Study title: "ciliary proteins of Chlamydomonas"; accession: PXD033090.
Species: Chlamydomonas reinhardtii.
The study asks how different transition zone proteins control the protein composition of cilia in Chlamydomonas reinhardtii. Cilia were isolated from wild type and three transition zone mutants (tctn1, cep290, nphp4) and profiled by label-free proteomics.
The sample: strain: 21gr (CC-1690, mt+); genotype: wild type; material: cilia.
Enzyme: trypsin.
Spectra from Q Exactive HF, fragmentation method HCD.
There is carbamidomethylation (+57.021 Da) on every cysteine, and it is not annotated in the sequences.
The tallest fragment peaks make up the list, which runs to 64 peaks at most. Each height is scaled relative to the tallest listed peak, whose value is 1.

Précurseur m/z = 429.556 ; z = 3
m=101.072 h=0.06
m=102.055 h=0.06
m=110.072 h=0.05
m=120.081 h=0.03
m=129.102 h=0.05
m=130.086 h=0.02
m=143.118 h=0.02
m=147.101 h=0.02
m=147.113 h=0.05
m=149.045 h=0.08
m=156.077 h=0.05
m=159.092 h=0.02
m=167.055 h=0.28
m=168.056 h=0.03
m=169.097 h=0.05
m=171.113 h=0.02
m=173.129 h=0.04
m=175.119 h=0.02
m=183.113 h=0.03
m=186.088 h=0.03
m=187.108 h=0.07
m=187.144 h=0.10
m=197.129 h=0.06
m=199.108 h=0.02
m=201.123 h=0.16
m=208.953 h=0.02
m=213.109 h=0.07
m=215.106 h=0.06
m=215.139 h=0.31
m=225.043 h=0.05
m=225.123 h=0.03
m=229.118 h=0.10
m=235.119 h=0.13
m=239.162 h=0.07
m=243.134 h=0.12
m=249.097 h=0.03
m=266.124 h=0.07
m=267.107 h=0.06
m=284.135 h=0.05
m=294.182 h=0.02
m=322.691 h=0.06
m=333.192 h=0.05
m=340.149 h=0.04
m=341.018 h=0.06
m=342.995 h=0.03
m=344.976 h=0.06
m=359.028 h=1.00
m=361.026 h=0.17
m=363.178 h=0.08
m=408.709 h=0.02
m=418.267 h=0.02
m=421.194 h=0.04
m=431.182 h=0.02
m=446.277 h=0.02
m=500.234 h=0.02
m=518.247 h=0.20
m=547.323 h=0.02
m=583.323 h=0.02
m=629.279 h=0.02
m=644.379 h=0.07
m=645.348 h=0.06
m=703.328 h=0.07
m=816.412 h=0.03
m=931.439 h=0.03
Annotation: {"156.077": "y1 +H", "284.135": "y2 +Q", "421.194": "y3 +H", "518.247": "y4 +P", "703.328": "y6 +GQ", "816.412": "y7 +L", "408.709": "y7++", "931.439": "y8 +D", "243.134": "b2 +LE", "266.124": "y2-H2O", "267.107": "y2-NH3", "500.234": "y4-H2O", "629.279": "y5-NH3", "225.123": "b2-H2O", "215.139": "a2", "363.178": "int QPH", "101.072": "imm(Q)", "102.055": "imm(E)", "110.072": "imm(H)"}
Best hit: LELDLGQPHQH, confident
PTMs: none | Elemental formula: C56H87N17O18 | Monoisotopic mass: 1285.6415 Da | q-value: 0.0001 | Species: Chlamydomonas reinhardtii | Measured neutral mass: 1285.646 Da